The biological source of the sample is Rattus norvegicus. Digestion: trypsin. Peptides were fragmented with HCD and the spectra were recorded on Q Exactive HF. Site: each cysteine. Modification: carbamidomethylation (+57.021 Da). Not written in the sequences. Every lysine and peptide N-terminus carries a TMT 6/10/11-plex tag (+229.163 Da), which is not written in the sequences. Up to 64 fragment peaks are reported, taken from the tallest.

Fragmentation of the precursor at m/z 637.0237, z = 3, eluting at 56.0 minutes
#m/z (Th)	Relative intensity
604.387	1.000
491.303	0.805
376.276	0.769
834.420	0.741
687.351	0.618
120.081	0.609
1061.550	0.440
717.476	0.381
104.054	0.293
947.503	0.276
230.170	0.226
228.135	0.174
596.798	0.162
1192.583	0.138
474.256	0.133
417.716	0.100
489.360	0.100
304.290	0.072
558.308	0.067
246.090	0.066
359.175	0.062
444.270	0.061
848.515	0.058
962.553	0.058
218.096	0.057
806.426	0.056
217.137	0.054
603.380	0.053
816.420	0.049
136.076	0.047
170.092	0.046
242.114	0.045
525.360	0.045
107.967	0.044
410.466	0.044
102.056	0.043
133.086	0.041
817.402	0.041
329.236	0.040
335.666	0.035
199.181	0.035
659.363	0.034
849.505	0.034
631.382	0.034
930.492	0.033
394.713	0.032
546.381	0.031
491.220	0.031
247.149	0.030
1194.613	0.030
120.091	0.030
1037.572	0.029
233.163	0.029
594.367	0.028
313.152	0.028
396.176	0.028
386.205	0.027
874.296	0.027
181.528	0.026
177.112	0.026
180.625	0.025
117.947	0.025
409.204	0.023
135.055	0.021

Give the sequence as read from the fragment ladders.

From precursor m/z 637.0237 and charge 3+, the neutral mass comes to 1908.049 Da.

y ladder as read from the C-terminus, with water plus a proton (19.018) as the base:
y1 376.276: +357.258 = K(+229.16)
y2 491.303: +115.027 = D
y3 604.387: +113.084 = L/I
y4 717.476: +113.089 = L/I
y5 848.515: +131.039 = M
y6 962.553: +114.038 = N
Difference between MH+ and the last y ion: 946.50 = a stretch that the mass alone does not identify

b series | from N-terminus | start H+ (1.007):
b1 329.236: +328.229 = V with the terminal +229.16
b2 444.270: +115.034 = D
b3 558.308: +114.038 = N
b4 687.351: +129.043 = E
b5 834.420: +147.069 = F
b6 947.503: +113.083 = L/I
b7 1061.550: +114.047 = N
b8 1192.583: +131.033 = M

So the match is VDNEFLNMLLDK, and its mass works out to 1908.043 Da. Caveat: nothing in these steps tells L from I.

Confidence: 0.99
Fragment assignments: y1 at 376.28, y2 at 491.30, y3 at 604.39, y4 at 717.48, y5 at 848.52, y6 at 962.55, b1 at 329.24, b2 at 444.27, b3 at 558.31, b4 at 687.35, b5 at 834.42, b6 at 947.50, b7 at 1061.55, b8 at 1192.58, b5-H2O at 816.42, b5-NH3 at 817.40, a5 at 806.43, int NM-CO at 218.10, int LN at 228.14, int NM at 246.09, int LNM at 359.18, Imm-E at 102.06, Imm-M at 104.05, Imm-F at 120.08, tag ion at 230.17